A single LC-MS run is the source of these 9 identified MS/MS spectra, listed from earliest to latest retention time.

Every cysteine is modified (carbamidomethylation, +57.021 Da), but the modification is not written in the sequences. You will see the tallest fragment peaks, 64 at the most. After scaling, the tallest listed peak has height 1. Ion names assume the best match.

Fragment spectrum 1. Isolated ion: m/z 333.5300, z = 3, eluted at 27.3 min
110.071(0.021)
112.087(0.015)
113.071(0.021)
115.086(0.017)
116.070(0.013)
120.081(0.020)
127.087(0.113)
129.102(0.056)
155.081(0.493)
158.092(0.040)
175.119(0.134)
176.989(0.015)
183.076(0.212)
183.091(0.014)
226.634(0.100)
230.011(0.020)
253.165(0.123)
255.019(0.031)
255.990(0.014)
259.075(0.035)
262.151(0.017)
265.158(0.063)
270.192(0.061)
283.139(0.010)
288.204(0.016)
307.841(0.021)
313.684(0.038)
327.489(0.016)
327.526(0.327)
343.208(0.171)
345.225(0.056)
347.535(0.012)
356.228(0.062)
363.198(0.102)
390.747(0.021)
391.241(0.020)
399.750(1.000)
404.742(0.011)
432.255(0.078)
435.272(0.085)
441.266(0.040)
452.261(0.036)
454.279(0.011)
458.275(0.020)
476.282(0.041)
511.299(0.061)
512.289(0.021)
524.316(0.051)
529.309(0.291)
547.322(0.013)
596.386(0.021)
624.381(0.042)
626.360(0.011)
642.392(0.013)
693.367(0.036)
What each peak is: 175.119: y_1; 288.204: y_2; 345.225: y_3; 432.255: y_4; 529.309: y_5; 265.158: y_5++; 343.208: y_6++; 399.750: y_7++; 435.272: y_8++; 158.092: y_1-NH3; 270.192: y_2-H2O; 511.299: y_5-H2O; 390.747: y_7-H2O++; 391.241: y_7-NH3++; 183.076: b_2-H2O; 452.261: b_4-H2O; 226.634: b_4-H2O++; 693.367: b_7-H2O; 327.526: p-H2O+++; 454.279: LRPS internal; 112.087: Imm-R-NH3
Rank 1: (ac)-SALRPSGLR (confidence 99%)
PTMs: acetylation on the N-terminus; Molecular formula: C42H75N15O13; Source protein: Serine hydroxymethyltransferase, cytosolic (SHMT1, P34896)

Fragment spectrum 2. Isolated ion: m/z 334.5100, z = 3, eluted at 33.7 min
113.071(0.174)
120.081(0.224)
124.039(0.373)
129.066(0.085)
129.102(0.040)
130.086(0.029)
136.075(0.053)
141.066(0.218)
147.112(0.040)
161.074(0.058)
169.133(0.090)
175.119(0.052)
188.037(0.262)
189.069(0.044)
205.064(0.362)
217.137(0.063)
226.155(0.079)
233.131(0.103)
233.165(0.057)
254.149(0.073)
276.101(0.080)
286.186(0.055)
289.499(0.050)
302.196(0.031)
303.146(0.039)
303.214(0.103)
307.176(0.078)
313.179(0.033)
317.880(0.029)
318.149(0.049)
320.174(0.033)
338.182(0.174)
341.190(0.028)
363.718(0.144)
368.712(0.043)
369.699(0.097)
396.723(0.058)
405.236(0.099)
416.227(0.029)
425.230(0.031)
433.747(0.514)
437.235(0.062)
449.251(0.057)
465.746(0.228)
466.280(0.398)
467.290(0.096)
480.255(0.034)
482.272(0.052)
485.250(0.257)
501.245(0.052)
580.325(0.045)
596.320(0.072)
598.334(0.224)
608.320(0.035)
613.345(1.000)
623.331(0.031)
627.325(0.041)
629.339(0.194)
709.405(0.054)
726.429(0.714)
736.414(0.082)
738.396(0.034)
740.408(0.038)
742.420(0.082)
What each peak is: 147.112: y_1; 303.214: y_2; 466.280: y_3; 613.345: y_4; 307.176: y_4++; 726.429: y_5; 363.718: y_5++; 437.235: y_6++; 465.746: y_7++; 129.066: b_2; 276.101: b_3; 129.102: y_1-H2O; 130.086: y_1-NH3; 286.186: y_2-NH3; 449.251: y_3-NH3; 596.320: y_4-NH3; 709.405: y_5-NH3; 405.236: y_6-CH4SO++; 433.747: y_7-CH4SO++; 313.179: p-CH4SO+++; 205.064: GM(ox) internal; 318.149: GM(ox)I internal; 320.174: YR internal; 580.325: IFYR internal; 120.081: Imm-F; 136.075: Imm-Y
Rank 1: AGM(ox)IFYRK (confidence 90%)
PTMs: oxidation on M3; Molecular formula: C46H72N12O11S; Source protein: Serine hydroxymethyltransferase, cytosolic (SHMT1, P34896)

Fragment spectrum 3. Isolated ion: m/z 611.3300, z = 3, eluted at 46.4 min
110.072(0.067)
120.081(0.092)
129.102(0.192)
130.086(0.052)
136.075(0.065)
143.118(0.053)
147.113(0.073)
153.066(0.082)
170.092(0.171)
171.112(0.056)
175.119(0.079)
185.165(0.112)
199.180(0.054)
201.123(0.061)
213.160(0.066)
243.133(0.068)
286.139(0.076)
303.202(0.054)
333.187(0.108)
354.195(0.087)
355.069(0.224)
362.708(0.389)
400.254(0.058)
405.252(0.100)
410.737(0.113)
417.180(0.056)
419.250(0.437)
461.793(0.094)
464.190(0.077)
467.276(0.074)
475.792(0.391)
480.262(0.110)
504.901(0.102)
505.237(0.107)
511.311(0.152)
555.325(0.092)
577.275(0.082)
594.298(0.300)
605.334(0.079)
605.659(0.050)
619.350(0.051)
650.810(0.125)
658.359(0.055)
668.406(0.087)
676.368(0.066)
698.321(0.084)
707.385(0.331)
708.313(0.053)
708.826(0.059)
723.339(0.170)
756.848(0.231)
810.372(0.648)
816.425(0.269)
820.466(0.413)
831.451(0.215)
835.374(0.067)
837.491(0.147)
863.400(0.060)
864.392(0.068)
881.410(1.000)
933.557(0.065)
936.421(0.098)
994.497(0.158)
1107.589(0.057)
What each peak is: 175.119: y_1; 333.187: y_3; 480.262: y_4; 594.298: y_5; 723.339: y_6; 810.372: y_7; 881.410: y_8; 994.497: y_9; 1107.589: y_10; 831.451: y_15++; 555.325: b_10++; 577.275: y_5-NH3; 863.400: y_8-H2O; 864.392: y_8-NH3; 707.385: b_6-H2O; 354.195: b_6-H2O++; 820.466: b_7-H2O; 410.737: b_7-H2O++; 933.557: b_8-H2O; 467.276: b_8-H2O++; 605.659: p-NH3+++; 143.118: GL-CO internal; 171.112: GL internal; 243.133: LE internal; 120.081: Imm-F
Rank 1: (ac)-QRVGLELIASENFASR (confidence 99%)
PTMs: acetylation on the N-terminus; Molecular formula: C79H130N24O26; Source protein: Serine hydroxymethyltransferase, cytosolic (SHMT1, P34896)

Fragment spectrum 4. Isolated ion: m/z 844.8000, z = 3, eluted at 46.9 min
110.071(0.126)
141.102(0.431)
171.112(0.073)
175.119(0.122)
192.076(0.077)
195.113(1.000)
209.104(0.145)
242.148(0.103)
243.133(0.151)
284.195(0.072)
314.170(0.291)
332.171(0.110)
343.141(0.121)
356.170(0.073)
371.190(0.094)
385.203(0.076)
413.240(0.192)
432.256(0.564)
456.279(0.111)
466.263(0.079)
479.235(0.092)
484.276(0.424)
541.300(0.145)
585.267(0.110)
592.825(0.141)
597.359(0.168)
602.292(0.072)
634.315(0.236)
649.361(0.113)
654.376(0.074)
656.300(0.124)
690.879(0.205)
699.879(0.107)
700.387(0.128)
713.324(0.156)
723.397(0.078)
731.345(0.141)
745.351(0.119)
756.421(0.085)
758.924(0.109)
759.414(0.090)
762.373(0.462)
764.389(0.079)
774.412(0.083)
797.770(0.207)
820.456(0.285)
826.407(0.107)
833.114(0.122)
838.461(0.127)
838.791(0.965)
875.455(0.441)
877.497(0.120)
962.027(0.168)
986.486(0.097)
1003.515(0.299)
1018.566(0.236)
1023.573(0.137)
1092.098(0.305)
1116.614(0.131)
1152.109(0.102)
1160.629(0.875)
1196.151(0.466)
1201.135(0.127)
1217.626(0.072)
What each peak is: 175.119: y_1; 432.256: y_4; 634.315: y_6; 762.373: y_7; 875.455: y_8; 1003.515: y_9; 962.027: y_17++; 1018.566: y_18++; 1092.098: y_19++; 1160.629: y_20++; 1196.151: y_21++; 797.770: y_21+++; 745.351: y_7-NH3; 986.486: y_9-NH3; 1152.109: y_20-NH3++; 195.113: b_2-H2O; 332.171: b_3-H2O; 479.235: b_4-H2O; 592.825: b_10-H2O++; 649.361: b_11-H2O++; 699.879: b_12-H2O++; 756.421: b_13-H2O++; 820.456: b_14-H2O++; 877.497: b_15-NH3++; 838.791: p-H2O+++; 171.112: GI internal; 209.104: AH internal; 242.148: LQ internal; 243.133: IE internal; 356.170: AHF internal; 413.240: GIEL internal; 456.279: LTLQ internal; 110.071: Imm-H; 700.387: b_12-H2O++ iso1
Rank 1: (ac)-VAHFIHRGIELTLQIQSDTGVR (confidence 90%)
PTMs: acetylation on the N-terminus; Molecular formula: C112H182N34O33; Source protein: Serine hydroxymethyltransferase, cytosolic (SHMT1, P34896)

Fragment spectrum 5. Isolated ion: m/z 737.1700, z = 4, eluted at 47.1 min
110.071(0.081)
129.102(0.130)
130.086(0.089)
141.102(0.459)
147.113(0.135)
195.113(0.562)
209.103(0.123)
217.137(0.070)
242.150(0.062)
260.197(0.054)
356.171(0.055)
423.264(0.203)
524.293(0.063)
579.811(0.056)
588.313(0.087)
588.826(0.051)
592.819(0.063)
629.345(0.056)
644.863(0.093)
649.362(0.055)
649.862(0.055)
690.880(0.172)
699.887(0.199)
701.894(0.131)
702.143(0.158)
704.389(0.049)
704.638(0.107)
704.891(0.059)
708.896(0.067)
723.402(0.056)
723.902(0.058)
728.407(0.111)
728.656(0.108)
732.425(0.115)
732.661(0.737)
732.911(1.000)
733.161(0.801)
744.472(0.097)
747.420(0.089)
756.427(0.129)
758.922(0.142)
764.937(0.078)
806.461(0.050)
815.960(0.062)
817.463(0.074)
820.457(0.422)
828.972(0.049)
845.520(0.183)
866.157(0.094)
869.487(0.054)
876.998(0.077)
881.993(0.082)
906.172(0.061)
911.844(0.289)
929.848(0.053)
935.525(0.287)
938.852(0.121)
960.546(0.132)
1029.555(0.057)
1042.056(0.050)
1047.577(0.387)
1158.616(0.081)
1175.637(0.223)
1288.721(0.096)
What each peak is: 147.113: y_1; 260.197: y_2; 744.472: y_7; 845.520: y_8; 423.264: y_8++; 960.546: y_9; 1047.577: y_10; 524.293: y_10++; 1175.637: y_11; 1288.721: y_12; 644.863: y_12++; 815.960: y_15++; 866.157: y_23+++; 911.844: y_24+++; 935.525: y_25+++; 701.894: y_25++++; 708.896: b_12++; 129.102: y_1-H2O; 130.086: y_1-NH3; 1158.616: y_11-NH3; 579.811: y_11-NH3++; 195.113: b_2-H2O; 592.819: b_10-H2O++; 649.362: b_11-H2O++; 699.887: b_12-H2O++; 756.427: b_13-H2O++; 820.457: b_14-H2O++; 876.998: b_15-H2O++; 1042.056: b_18-H2O++; 732.661: p-H2O++++; 732.911: p-NH3++++; 209.103: AH internal; 242.150: LQ internal; 356.171: AHF internal; 110.071: Imm-H; 649.862: b_11-H2O++ iso1; 702.143: y_25++++ iso1; 733.161: p-NH3++++ iso1
Rank 1: (ac)-VAHFIHRGIELTLQIQSDTGVRATLK (confidence 90%)
PTMs: acetylation on the N-terminus; Molecular formula: C131H217N39O38; Source protein: Serine hydroxymethyltransferase, cytosolic (SHMT1, P34896)

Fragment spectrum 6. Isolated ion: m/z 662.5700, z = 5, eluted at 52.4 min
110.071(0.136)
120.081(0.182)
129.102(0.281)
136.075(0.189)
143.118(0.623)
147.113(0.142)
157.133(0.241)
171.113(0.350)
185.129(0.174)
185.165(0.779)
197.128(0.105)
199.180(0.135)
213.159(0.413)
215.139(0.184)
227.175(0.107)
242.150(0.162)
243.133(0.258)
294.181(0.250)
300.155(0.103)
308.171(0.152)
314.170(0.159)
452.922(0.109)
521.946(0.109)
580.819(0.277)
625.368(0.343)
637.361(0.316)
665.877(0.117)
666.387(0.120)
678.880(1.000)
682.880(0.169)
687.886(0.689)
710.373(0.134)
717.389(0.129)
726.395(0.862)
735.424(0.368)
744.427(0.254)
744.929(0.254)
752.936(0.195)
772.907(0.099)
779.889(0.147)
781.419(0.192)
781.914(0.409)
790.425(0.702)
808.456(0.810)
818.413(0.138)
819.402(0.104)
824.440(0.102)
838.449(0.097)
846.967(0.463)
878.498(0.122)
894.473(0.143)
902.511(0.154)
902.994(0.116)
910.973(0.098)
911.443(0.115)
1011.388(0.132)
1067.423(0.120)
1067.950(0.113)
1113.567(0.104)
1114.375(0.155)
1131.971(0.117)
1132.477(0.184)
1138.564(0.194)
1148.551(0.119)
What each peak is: 147.113: y_1; 294.181: y_2; 625.368: y_11++; 682.880: y_12++; 726.395: y_13++; 790.425: y_14++; 846.967: y_15++; 171.113: b_2; 308.171: b_3; 580.819: b_10++; 637.361: b_11++; 687.886: b_12++; 744.427: b_13++; 808.456: b_14++; 129.102: y_1-H2O; 717.389: y_13-H2O++; 781.419: y_14-H2O++; 781.914: y_14-NH3++; 838.449: y_15-NH3++; 678.880: b_12-H2O++; 735.424: b_13-H2O++; 143.118: a_2; 197.128: LT-H2O internal; 215.139: LT internal; 242.150: LQ internal; 243.133: IE internal; 300.155: GIE internal; 110.071: Imm-H; 120.081: Imm-F; 744.929: b_13++ iso1
Rank 1: VAHFIHRGIELTLQIQSDTGVRATLKEFK isolated at M+1 (confidence 90%)
PTMs: none; Molecular formula: C149H243N43O42; Source protein: Serine hydroxymethyltransferase, cytosolic (SHMT1, P34896)

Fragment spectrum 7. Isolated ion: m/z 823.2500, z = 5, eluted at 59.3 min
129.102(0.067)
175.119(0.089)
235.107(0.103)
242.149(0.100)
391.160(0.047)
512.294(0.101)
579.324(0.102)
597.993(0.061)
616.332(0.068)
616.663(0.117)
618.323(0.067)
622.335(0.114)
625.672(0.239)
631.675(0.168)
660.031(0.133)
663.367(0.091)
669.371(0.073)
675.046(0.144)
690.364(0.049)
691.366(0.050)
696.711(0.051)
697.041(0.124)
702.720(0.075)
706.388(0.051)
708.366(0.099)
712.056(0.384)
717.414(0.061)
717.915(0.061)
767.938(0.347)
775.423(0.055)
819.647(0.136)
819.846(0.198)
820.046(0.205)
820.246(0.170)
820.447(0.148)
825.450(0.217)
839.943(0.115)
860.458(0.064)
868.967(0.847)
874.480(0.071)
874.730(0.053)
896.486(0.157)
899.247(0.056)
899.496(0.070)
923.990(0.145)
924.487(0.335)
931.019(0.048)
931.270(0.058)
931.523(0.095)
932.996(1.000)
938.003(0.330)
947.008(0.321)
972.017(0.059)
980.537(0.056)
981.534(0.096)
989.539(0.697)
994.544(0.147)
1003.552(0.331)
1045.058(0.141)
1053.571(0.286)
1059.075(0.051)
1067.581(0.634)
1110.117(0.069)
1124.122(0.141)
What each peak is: 175.119: y_1; 579.324: y_4; 708.366: y_5; 717.414: y_12++; 767.938: y_13++; 512.294: y_13+++; 825.450: y_14++; 868.967: y_15++; 932.996: y_16++; 622.335: y_16+++; 989.539: y_17++; 660.031: y_17+++; 1053.571: y_18++; 702.720: y_18+++; 1110.117: y_19++; 391.160: b_3; 618.323: b_5; 690.364: b_11++; 775.423: b_13++; 839.943: b_14++; 896.486: b_15++; 597.993: b_15+++; 947.008: b_16++; 631.675: b_16+++; 1003.552: b_17++; 669.371: b_17+++; 1067.581: b_18++; 712.056: b_18+++; 1124.122: b_19++; 860.458: y_15-NH3++; 923.990: y_16-H2O++; 924.487: y_16-NH3++; 980.537: y_17-H2O++; 1045.058: y_18-NH3++; 938.003: b_16-H2O++; 994.544: b_17-H2O++; 1059.075: b_18-NH3++; 235.107: a_2; 819.647: p-NH3^5; 242.149: LQ internal; 717.915: y_12++ iso1; 819.846: p-NH3^5 iso1; 820.046: p-NH3^5 iso2; 820.246: p-NH3^5 iso3
Rank 1: DFQKVAHFIHRGIELTLQIQSDTGVRATLKEFKER isolated at M+1 (confidence 90%)
PTMs: none; Molecular formula: C184H296N54O53; Source protein: Serine hydroxymethyltransferase, cytosolic (SHMT1, P34896)

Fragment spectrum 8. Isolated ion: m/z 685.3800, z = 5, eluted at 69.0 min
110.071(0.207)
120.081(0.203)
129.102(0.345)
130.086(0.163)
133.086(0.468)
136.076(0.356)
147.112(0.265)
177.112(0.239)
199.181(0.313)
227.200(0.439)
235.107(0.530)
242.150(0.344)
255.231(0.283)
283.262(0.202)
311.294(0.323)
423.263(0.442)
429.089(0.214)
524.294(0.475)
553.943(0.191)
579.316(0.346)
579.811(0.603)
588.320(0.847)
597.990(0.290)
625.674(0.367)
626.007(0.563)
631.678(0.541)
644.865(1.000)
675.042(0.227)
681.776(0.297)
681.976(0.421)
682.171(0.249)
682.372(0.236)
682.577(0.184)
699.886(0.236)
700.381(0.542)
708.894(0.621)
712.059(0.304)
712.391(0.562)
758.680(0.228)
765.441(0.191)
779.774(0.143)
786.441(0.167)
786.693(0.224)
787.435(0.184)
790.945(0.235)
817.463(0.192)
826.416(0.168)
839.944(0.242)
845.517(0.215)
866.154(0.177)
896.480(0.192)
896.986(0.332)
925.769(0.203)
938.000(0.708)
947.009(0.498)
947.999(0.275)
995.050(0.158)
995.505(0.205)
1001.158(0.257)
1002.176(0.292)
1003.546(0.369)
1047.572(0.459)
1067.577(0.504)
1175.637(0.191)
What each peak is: 147.112: y_1; 845.517: y_8; 423.263: y_8++; 1047.572: y_10; 524.294: y_10++; 1175.637: y_11; 588.320: y_11++; 644.865: y_12++; 708.894: y_13++; 765.441: y_14++; 866.154: y_23+++; 826.416: b_7; 839.944: b_14++; 896.480: b_15++; 597.990: b_15+++; 947.009: b_16++; 631.678: b_16+++; 1003.546: b_17++; 1067.577: b_18++; 712.059: b_18+++; 129.102: y_1-H2O; 130.086: y_1-NH3; 579.316: y_11-H2O++; 579.811: y_11-NH3++; 699.886: y_13-H2O++; 700.381: y_13-NH3++; 938.000: b_16-H2O++; 995.050: b_17-NH3++; 235.107: a_2; 681.776: p-NH3^5; 242.150: LQ internal; 110.071: Imm-H; 120.081: Imm-F; 681.976: p-NH3^5 iso1; 682.171: p-NH3^5 iso2; 682.372: p-NH3^5 iso3; 712.391: b_18+++ iso1; 896.986: b_15++ iso1
Rank 1: DFQKVAHFIHRGIELTLQIQSDTGVRATLK isolated at M+1 (confidence 90%)
PTMs: none; Molecular formula: C153H249N45O44; Source protein: Serine hydroxymethyltransferase, cytosolic (SHMT1, P34896)

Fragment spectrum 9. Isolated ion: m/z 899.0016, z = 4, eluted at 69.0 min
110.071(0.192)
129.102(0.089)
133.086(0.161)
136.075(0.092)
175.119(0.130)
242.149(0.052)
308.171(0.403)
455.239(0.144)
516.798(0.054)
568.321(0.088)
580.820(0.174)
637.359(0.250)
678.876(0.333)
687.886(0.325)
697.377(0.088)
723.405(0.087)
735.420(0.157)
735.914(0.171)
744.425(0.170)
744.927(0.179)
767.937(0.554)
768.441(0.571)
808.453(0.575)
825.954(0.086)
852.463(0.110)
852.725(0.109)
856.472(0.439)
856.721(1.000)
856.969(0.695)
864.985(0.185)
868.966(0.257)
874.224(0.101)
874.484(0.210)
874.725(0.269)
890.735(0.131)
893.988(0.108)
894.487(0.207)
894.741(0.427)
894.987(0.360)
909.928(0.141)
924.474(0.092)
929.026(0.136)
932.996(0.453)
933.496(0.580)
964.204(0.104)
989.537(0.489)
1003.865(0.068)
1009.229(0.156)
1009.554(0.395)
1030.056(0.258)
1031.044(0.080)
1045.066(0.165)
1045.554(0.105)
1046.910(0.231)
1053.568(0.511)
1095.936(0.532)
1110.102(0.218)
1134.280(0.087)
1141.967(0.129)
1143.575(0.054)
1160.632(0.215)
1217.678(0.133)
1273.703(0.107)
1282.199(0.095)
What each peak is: 175.119: y_1; 767.937: y_13++; 868.966: y_15++; 932.996: y_16++; 989.537: y_17++; 1053.568: y_18++; 1110.102: y_19++; 1009.229: y_26+++; 1046.910: y_27+++; 1095.936: y_28+++; 856.472: y_29++++; 874.224: y_30++++; 308.171: b_3; 455.239: b_4; 568.321: b_5; 1160.632: b_10; 580.820: b_10++; 1273.703: b_11; 637.359: b_11++; 687.886: b_12++; 744.425: b_13++; 808.453: b_14++; 929.026: b_16++; 1030.056: b_18++; 516.798: y_8-H2O++; 924.474: y_16-NH3++; 678.876: b_12-H2O++; 735.420: b_13-H2O++; 735.914: b_13-NH3++; 894.487: p-H2O++++; 894.741: p-NH3++++; 242.149: LQ internal; 110.071: Imm-H; 744.927: b_13++ iso1; 768.441: y_13++ iso1; 856.721: y_29++++ iso1; 856.969: y_29++++ iso2; 894.987: p-NH3++++ iso1; 933.496: y_16++ iso1
Rank 1: VAHFIHRGIELTLQIQSDTGVRATLKEFKER (confidence 90%)
PTMs: none; Molecular formula: C160H262N48O46; Source protein: Serine hydroxymethyltransferase, cytosolic (SHMT1, P34896)

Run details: Biological source: Homo sapiens. Protein cleavage by trypsin. Precursors were fragmented using HCD.